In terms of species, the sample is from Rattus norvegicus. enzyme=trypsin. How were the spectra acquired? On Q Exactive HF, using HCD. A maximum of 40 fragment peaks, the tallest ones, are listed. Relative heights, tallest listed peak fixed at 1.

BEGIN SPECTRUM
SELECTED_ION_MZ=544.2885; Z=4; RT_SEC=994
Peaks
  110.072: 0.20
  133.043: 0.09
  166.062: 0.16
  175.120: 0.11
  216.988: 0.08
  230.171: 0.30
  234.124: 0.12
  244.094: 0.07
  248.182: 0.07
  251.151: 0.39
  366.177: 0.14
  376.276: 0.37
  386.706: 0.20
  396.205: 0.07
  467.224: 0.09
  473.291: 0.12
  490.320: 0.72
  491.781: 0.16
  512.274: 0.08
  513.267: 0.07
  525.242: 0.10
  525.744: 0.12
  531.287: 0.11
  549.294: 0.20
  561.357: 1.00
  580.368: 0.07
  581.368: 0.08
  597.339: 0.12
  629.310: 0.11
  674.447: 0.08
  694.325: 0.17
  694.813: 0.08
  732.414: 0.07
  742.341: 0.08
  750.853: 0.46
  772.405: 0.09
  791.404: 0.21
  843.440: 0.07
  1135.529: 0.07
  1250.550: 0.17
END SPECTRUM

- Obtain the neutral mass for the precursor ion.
  It is 2173.125 Da, since (m/z − 1.00728) × 4 gives that value.

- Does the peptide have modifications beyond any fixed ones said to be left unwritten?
  Yes, it carries a TMT 6/10/11-plex tag on K7, carbamidomethylation on C9 and a TMT 6/10/11-plex tag on K15.

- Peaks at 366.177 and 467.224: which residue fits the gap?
  The gap is 101.047, which matches threonine (T), residue mass 101.048.

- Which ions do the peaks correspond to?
    376.276 y1+ +K(tmt)
  490.320 y2+ +N
  561.357 y3+ +A
  674.447 y4+ +I
  251.151 b2+ +IH
  366.177 b3+ +D
  467.224 b4+ +T
  491.781 b7++ +TGK(tmt)
  549.294 b8++ +D
  629.310 b9++ +C(cam)
  750.853 b11++ +QD
  473.291 y2-NH3+
  742.341 b11-NH3++
  244.094 QD internal
  110.072 Imm-H
  133.043 Imm-C(cam)
  230.171 whole tag

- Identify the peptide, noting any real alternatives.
  1. IHDTTGK(tmt)DC(cam)QDIANK(tmt) (confidence 0.99)

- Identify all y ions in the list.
  y1, y2, y3 and y4.

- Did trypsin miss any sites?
  Uncut after K7; total 1.

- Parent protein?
  Fibrinogen gamma chain (Fgg, P02680), residues 171 to 185.

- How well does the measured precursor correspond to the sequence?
  The expected m/z is 544.2874, making the error +2.1 ppm.